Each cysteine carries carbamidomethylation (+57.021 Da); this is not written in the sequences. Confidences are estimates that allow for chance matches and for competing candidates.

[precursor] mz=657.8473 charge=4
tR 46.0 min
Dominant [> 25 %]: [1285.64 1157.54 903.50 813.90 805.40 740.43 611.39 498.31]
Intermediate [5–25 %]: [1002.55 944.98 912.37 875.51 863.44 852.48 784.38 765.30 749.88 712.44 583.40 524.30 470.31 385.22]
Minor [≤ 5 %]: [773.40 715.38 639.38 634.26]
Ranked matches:
1) RDILLEYVQNVKPEFMEMFVK (0.99)
PTMs: none
Molecular formula: C121H190N28O33S2
Monoisotopic mass: 2627.3492 Da
Intensity explained: 93%
Order not fixed by the main ion series: R1-I3, N10-V11, P13-F15, M16-E17, M18-K21
What each peak is: 524.30 [y4] | 784.38 [y6] | 1157.54 [y9] | 1285.64 [y10] | 749.88 [y12^2] | 813.90 [y13^2] | 863.44 [y14^2] | 944.98 [y15^2] | 385.22 [b3] | 498.31 [b4] | 611.39 [b5] | 740.43 [b6] | 903.50 [b7] | 1002.55 [b8] | 805.40 [y13-NH3^2] | 583.40 [a5] | 712.44 [a6] | 875.51 [a7] | 765.30 [int. PEFMEM]

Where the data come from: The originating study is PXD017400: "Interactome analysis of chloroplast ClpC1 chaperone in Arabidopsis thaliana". The biological material was derived from Arabidopsis thaliana. Strep-Tactin XT affinity purification, SDS-PAGE, 6 gel slices per lane, in-gel trypsin digestion, nanoLC C18 100 min gradient, Q Exactive data-dependent MS/MS. Recorded for this sample: material: rosette leaf, StrepTactin affinity eluate. Protease: trypsin. Spectra were acquired on Q Exactive.